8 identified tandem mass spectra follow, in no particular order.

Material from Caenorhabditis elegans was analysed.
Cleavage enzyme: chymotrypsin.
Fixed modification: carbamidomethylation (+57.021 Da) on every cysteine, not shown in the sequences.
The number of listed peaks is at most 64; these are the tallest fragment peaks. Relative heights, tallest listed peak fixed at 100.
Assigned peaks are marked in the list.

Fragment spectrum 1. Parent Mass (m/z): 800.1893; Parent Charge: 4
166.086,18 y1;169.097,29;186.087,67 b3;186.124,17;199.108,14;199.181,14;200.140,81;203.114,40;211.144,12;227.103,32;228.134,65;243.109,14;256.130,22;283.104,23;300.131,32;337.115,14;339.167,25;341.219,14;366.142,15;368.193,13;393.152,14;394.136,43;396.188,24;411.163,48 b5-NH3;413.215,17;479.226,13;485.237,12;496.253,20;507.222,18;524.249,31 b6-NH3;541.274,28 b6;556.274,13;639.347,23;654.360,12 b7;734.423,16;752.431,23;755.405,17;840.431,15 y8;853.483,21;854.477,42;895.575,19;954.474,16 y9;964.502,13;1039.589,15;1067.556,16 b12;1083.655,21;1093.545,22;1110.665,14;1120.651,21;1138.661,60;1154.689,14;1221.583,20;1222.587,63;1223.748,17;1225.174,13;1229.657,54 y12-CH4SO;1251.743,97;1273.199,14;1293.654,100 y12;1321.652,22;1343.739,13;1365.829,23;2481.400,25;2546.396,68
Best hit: GAGQNIIPASTGAAKAVGKVIPELNGKLTGM[Oxidation]AF
Certainty: very likely
Calculated mass: 3196.7278 Da
Bonds covered: 8 of 32
Order not fixed by the main ion series: G1-G3, Q4-I6, P8-G12, A13-I21, P22-L24, G26-A32

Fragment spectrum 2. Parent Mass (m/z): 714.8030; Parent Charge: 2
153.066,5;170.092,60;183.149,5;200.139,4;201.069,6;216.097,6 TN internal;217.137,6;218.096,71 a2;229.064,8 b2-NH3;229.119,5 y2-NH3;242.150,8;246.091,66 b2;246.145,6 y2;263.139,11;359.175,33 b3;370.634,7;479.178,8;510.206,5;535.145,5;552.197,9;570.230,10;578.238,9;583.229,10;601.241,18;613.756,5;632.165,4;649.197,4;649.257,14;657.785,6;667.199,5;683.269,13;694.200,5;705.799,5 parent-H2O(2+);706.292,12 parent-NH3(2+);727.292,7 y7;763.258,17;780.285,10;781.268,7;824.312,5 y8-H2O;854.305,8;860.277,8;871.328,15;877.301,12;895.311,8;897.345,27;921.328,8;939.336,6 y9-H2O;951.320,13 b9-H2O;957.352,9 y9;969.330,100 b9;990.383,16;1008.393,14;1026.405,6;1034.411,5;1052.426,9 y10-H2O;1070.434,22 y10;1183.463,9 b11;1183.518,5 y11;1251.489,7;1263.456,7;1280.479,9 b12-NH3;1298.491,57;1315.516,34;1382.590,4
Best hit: NMILDDGGDLTNL with a calcium ion in place of two protons (+37.947 Da) (unlocalised)
Certainty: very likely
Protein match: Adenosylhomocysteinase (ahcy-1, P27604)
Protein positions: 128-140

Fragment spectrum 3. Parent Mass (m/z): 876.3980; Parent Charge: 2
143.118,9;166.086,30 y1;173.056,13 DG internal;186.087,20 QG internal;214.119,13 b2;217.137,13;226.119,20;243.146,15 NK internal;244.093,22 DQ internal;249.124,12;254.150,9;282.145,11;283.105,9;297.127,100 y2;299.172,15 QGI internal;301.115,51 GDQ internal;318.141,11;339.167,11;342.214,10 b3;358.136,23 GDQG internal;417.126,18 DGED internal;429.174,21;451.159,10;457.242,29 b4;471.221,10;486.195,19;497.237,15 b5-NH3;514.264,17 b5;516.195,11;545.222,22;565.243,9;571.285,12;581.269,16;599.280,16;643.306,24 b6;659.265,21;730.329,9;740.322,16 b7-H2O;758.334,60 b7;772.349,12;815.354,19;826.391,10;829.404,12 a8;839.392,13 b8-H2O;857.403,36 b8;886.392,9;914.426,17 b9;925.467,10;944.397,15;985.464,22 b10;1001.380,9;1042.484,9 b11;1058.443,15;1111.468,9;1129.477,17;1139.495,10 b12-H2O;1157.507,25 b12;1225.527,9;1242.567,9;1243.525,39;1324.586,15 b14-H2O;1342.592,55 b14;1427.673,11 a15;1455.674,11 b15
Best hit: VNKDGEDVGAGDQGIMF
Certainty: near certain
Calculated mass: 1750.7832 Da
Bonds covered: 14 of 16
Protein match: Probable S-adenosylmethionine synthase 1 (sams-1, O17680)
Protein positions: 110-126
Order not fixed by the main ion series: V1-N2, Q13-G14

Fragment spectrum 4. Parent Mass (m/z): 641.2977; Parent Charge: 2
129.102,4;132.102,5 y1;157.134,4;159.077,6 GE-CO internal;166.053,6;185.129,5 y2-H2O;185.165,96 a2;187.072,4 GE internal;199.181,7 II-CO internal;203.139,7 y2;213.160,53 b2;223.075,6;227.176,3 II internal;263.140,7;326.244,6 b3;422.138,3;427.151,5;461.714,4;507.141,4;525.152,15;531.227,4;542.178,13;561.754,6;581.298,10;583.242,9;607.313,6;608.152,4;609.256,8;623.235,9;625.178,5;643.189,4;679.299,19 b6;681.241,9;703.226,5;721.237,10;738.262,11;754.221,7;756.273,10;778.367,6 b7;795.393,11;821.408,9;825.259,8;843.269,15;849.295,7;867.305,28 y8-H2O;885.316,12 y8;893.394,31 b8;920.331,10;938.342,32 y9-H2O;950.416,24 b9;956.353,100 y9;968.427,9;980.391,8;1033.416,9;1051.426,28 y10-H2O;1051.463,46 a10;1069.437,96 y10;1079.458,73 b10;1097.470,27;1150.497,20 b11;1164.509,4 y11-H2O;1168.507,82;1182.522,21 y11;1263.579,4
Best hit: VIIAEDVDGEAL + a calcium ion in place of two protons (+37.947 Da) (site open)
Certainty: very likely

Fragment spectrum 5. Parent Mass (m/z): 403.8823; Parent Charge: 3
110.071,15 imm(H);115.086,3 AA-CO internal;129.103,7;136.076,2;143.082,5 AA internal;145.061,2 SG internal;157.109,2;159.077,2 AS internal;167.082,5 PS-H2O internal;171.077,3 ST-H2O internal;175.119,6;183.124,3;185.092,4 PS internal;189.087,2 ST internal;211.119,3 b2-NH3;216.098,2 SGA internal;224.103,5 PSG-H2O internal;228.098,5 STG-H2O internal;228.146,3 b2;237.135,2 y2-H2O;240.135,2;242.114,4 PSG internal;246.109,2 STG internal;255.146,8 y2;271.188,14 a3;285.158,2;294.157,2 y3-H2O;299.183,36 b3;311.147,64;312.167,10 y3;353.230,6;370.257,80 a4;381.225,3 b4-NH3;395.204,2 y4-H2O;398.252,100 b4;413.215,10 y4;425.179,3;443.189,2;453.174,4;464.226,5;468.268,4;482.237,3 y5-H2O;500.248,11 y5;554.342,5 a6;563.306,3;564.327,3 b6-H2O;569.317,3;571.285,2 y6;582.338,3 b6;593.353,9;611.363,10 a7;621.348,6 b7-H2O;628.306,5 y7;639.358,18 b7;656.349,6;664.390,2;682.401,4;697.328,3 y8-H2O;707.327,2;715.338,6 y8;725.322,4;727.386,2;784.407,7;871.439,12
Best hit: RAAVPSGASTGVH
Certainty: near certain
Calculated mass: 1208.6262 Da
Bonds covered: 10 of 12
Protein match: Enolase (enol-1, Q27527)
Protein positions: 32-44
Order not fixed by the main ion series: R1-A2, V12-H13

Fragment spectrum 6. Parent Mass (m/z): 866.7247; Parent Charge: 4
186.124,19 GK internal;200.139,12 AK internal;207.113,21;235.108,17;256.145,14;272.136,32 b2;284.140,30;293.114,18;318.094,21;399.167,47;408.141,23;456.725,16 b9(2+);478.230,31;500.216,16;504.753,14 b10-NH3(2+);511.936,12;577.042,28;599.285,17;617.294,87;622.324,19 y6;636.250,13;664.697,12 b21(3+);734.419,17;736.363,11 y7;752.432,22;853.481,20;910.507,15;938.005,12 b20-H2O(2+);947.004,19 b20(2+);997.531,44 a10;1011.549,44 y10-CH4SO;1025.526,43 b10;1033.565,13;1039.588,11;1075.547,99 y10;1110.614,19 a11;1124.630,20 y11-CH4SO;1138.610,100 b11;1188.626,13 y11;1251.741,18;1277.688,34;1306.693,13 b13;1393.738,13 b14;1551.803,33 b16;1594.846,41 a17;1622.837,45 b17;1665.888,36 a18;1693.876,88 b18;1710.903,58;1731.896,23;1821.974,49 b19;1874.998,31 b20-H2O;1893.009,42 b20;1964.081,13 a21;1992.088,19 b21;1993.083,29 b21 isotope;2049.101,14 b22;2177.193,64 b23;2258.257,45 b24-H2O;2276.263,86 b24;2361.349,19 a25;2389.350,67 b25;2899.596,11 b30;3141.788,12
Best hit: RDGRGAGQNIIPASTGAAKAVGKVIPELNGKLTGM[Oxidation]
Certainty: near certain
Calculated mass: 3462.8729 Da
Bonds covered: 19 of 34
Order not fixed by the main ion series: R1-D2, G3-N9, P12-A13, T15-G16, P26-L28, K31-M35

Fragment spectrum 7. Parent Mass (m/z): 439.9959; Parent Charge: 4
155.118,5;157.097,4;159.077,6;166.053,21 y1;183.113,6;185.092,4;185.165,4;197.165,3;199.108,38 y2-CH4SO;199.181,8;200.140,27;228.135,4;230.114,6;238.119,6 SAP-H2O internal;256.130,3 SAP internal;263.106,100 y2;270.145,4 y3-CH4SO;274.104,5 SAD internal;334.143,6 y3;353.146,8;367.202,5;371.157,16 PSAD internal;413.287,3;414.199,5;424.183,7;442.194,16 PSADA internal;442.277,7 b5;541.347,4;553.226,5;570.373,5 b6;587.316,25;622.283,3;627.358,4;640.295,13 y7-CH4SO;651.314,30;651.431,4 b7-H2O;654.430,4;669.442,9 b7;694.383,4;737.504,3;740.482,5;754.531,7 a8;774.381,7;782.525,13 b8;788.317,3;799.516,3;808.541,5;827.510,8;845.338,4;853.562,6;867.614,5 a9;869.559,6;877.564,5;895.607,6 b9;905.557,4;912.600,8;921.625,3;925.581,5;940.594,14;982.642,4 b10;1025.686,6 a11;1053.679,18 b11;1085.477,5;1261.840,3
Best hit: KGGAKKVIISAPSADAPM[Oxidation]
Certainty: near certain
Calculated mass: 1755.9553 Da
Bonds covered: 10 of 17
Order not fixed by the main ion series: K1-K5, P12-D15

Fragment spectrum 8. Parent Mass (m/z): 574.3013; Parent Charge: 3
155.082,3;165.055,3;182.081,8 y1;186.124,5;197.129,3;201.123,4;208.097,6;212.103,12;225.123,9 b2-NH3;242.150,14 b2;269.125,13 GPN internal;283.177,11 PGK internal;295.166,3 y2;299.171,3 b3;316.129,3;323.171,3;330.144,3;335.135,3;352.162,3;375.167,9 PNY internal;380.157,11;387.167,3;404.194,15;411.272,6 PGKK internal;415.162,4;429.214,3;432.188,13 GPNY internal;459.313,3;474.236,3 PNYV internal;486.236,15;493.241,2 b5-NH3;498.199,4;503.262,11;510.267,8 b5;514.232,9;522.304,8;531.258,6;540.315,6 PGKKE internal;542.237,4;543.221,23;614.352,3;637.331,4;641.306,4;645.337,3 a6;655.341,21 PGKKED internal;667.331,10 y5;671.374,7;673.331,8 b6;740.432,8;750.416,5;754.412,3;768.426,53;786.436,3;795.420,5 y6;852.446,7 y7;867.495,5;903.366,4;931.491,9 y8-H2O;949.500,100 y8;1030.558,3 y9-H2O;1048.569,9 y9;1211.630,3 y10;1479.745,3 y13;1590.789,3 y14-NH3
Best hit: IQGPNYVPGKKEDLY
Certainty: near certain
Calculated mass: 1719.8832 Da
Bonds covered: 10 of 14
Protein match: Elongation factor 2 (eef-2, P29691)
Protein positions: 423-437
Order not fixed by the main ion series: I1-Q2, P4-N5, K11-D13